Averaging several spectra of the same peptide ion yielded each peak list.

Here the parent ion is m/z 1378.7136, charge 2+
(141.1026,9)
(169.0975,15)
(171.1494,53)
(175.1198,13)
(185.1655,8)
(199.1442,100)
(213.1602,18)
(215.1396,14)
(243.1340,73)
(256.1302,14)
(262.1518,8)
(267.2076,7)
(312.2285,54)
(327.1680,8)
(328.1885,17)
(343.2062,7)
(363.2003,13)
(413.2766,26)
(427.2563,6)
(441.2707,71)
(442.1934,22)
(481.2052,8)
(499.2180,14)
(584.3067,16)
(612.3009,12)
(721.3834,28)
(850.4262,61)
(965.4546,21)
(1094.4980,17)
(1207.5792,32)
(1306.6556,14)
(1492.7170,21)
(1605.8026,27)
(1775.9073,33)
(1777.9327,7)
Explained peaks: b2+ at 199.1442, internal LE at 243.1340, b4+ at 441.2707, y8+ at 850.4262, b3+ at 312.2285, a2+ at 171.1494, y17+ at 1775.9073, y11+ at 1207.5792, y7+ at 721.3834, y15+ at 1605.8026, a4+ at 413.2766, internal PASAD at 442.1934, y9+ at 965.4546, y14+ at 1492.7170, internal VL at 213.1602, y10+ at 1094.4980, internal PA at 169.0975, internal LE-CO at 215.1396, internal PAS at 256.1302, y12+ at 1306.6556, internal PASADG at 499.2180, y3+ at 363.2003, y1+ at 175.1198, internal PA-CO at 141.1026, internal PASA at 327.1680, y2+ at 262.1518, internal VL-CO at 185.1655
Peptide: VVLEVPASADGILDAVLEDEGTTVTSR
Estimated probability: 99%
Mods: none
Calculated mass: 2755.4127 Da
Matched intensity: 91%
From protein: Dihydrolipoyllysine-residue succinyltransferase component of 2-oxoglutarate dehydrogenase complex (sucB, P0AFG6)
Location: 45-71
Organism: Escherichia coli
Order not shown by the fragments: V5-D10, G11-I12, D14-A15, G21-V24

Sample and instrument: The sample material stems from Escherichia coli. Fragmentation used: HCD.